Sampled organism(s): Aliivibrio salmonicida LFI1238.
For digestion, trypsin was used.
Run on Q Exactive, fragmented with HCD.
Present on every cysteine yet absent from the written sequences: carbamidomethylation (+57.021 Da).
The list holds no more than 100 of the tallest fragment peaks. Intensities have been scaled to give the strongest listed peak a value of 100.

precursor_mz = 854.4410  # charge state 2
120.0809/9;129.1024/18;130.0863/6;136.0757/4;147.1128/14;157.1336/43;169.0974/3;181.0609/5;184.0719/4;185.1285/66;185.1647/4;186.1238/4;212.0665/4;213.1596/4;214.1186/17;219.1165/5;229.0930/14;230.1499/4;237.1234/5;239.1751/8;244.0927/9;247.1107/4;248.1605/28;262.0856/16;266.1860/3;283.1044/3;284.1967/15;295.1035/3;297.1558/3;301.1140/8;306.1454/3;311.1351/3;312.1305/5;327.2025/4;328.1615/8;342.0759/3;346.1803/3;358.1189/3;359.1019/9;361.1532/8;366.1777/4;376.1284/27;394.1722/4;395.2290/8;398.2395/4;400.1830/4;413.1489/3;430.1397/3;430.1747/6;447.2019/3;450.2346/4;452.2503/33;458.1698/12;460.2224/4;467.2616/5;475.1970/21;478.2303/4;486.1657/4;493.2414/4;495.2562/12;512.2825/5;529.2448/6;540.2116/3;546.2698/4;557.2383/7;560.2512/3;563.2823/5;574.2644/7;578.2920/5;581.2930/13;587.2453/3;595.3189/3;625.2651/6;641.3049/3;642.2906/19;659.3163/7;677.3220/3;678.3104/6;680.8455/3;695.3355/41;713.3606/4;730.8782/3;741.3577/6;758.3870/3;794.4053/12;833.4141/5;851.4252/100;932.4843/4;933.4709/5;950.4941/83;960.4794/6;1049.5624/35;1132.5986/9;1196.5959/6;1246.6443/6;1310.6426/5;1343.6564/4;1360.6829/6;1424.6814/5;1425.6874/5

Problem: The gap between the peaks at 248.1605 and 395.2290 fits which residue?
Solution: The two peaks differ by 147.0685; this matches phenylalanine (F), residue mass 147.0684.

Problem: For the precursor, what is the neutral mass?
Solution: Multiplying (m/z − 1.00728) by 2 gives a neutral mass of 1706.867 Da.

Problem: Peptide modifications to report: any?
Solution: Yes. Modification(s): oxidation on M6.

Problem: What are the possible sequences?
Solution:
* ALVNNM[Oxidation]VVGVNEGFTK (99%)

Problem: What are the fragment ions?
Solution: 120.0809 F immonium, 129.1024 y1-H2O, 130.0863 y1-NH3, 147.1128 y1, 157.1336 a2, 185.1285 b2, 185.1647 int LV-CO, 186.1238 int VN-CO, 213.1596 int LV, 214.1186 int VN, 219.1165 int M[Oxidation]V-CO, 229.0930 int NN, 230.1499 y2-H2O, 244.0927 int NE, 247.1107 int M[Oxidation]V, 248.1605 y2, 262.0856 int NM[Oxidation], 266.1860 b3-H2O, 283.1044 int NEG-H2O, 284.1967 b3, 301.1140 int NEG, 306.1454 int GFT, 327.2025 int LVN, 328.1615 int VNN, 346.1803 int M[Oxidation]VV, 361.1532 int NM[Oxidation]V, 376.1284 int NNM[Oxidation], 395.2290 y3, 398.2395 b4, 400.1830 int GVNE, 452.2503 y4, 460.2224 int NM[Oxidation]VV, 475.1970 int VNNM[Oxidation], 495.2562 b5-NH3, 512.2825 b5, 563.2823 y5-H2O, 581.2930 y5, 595.3189 b6-CH4SO, 641.3049 b6-H2O, 642.2906 b6-NH3, 659.3163 b6, 677.3220 y6-H2O, 678.3104 y6-NH3, 695.3355 y6, 741.3577 b7-NH3, 758.3870 b7, 794.4053 y7, 833.4141 y8-H2O, 851.4252 y8, 932.4843 y9-H2O, 933.4709 y9-NH3, 950.4941 y9, 1049.5624 y10, 1132.5986 y11-CH4SO, 1196.5959 y11, 1246.6443 y12-CH4SO, 1310.6426 y12, 1360.6829 y13-CH4SO, 1424.6814 y13, 1425.6874 y13 isotope

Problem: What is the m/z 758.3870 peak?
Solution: The identity of the m/z 758.3870 peak is b7: the first 7 residues (ALVNNMV), charge 1+.

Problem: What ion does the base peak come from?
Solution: The signal at m/z 851.4252 is annotated y8: the last 8 residues (GVNEGFTK), charge 1+.

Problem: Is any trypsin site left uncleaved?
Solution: No missed sites.

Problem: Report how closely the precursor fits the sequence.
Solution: The calculated m/z equals 854.4404; accordingly, the error equals +0.8 ppm.